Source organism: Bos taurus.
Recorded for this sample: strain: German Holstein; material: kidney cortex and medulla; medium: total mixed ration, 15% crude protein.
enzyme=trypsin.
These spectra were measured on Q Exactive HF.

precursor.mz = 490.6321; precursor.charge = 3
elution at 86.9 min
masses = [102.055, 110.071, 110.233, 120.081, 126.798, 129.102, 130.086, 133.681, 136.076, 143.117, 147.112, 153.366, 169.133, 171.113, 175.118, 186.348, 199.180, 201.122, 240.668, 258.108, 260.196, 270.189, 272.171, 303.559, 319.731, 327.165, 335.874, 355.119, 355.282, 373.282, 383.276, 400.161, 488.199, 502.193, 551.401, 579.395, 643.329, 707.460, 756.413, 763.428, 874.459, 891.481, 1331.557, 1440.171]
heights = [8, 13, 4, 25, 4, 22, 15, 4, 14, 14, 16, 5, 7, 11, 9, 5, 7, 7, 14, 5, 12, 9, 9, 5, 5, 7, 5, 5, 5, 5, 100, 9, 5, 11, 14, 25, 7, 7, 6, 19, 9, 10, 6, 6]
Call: RLLPVQENFLLK
ID confidence: 99%
Mods: none
Formula: C69H116N18O17
Intensity explained: 63%
Bond coverage: 8 of 11
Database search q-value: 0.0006
Precursor neutral mass: 1468.874 Da
Termini: one end was not made by the enzyme
Annotation:
* 102.055 = immonium E
* 120.081 = immonium F
* 129.102 = y1-18
* 130.086 = y1-17
* 147.112 = y1
* 240.668 = b4(2+)
* 258.108 = internal QE
* 260.196 = y2
* 270.189 = b2
* 355.282 = a3
* 373.282 = y3
* 383.276 = b3
* 551.401 = a5
* 579.395 = b5
* 707.460 = b6
* 763.428 = y6
* 874.459 = y7-17
* 891.481 = y7